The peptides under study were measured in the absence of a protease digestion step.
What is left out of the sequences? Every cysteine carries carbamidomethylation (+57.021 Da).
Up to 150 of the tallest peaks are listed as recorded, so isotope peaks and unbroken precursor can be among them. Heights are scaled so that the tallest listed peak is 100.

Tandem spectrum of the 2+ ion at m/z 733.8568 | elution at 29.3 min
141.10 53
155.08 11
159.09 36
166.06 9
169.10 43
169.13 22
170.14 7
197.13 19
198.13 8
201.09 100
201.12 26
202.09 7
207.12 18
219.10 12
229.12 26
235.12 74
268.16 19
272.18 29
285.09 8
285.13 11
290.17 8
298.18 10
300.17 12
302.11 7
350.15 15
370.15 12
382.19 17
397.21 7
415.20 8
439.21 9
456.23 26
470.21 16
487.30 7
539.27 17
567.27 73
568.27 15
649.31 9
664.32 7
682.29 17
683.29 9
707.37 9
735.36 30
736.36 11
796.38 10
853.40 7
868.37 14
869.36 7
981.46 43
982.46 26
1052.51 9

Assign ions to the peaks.
ion	m/z
imm W	159.09
y2-H2O	201.09
y2-H2O iso1	202.09
y2	219.10
internal-PAV	268.16
a2	272.18
b2	300.17
internal-DPH	350.15
internal-PHF	382.19
internal-PAVE	397.21
b3	415.20
internal-PHFG	439.21
internal-HFGQ	470.21
internal-PHFGQ	567.27
internal-PHFGQ iso1	568.27
b5	649.31
internal-PHFGQP	664.32
b6	796.38
b7	853.40
b8	981.46
b8 iso1	982.46
y10	1052.51

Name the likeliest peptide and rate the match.
1. IWDPHFGQPAVEA (almost certain, 99%)

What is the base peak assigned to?
It is y2-H2O at m/z 201.09: the last 2 residues (EA), charge 1+ after loss of water.